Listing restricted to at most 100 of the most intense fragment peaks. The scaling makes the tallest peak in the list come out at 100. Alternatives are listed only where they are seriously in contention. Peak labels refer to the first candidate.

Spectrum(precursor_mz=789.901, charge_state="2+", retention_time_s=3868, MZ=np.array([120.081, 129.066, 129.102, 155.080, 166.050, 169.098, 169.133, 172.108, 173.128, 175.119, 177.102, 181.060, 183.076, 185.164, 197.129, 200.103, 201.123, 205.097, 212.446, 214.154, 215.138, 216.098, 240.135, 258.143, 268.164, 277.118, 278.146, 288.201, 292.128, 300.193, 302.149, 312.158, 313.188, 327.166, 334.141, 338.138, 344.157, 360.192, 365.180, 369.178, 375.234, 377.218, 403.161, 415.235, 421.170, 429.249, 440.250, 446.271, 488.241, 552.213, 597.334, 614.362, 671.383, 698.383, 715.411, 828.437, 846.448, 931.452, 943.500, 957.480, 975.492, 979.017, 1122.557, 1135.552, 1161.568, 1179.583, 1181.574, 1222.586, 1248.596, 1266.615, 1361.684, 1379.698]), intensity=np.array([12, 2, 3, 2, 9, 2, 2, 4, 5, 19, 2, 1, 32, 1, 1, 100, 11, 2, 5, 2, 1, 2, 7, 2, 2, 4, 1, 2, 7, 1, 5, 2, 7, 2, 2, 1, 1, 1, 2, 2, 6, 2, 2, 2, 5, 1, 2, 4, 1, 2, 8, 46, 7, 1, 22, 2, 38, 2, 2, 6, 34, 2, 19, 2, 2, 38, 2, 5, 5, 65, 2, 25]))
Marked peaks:
175.119 y1
288.201 y2
375.234 y3
446.271 y4
614.362 y6
715.411 y7
1266.615 y12
1379.698 y13
200.103 b2
313.188 b3
429.249 y4-NH3
597.334 y6-NH3
698.383 y7-NH3
1248.596 y12-H2O
1361.684 y13-H2O
183.076 b2-NH3
172.108 a2
129.066 internal-AG
169.098 internal-PA
173.128 internal-SL-CO
177.102 internal-GF-CO
201.123 internal-SL
205.097 internal-GF
240.135 internal-PAA
277.118 internal-FE
327.166 internal-PAAS
334.141 internal-GFE
440.250 internal-PAASL
120.081 imm(F)
Putative IDs:
1. AQIAGFEM(+15.99)TPAASLR [confident]
Modified residues: oxidation on M8 | Formula: C68H111N19O22S | Explained intensity: 64% | Backbone bonds with an ion: 8 of 14 | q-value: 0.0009 | Measured neutral mass: 1577.787 Da | Order not shown by the fragments: A1-Q2, A4-M8, P10-A11

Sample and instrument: The sample was taken from Hyphomicrobium sp. MC8b. Sample conditions: strain: MC8b; material: cells; medium: mineral minimal medium; time: exponential phase; genome: PRJEB40967. Proteins were cut into peptides with trypsin. Spectrometer: Q Exactive HF.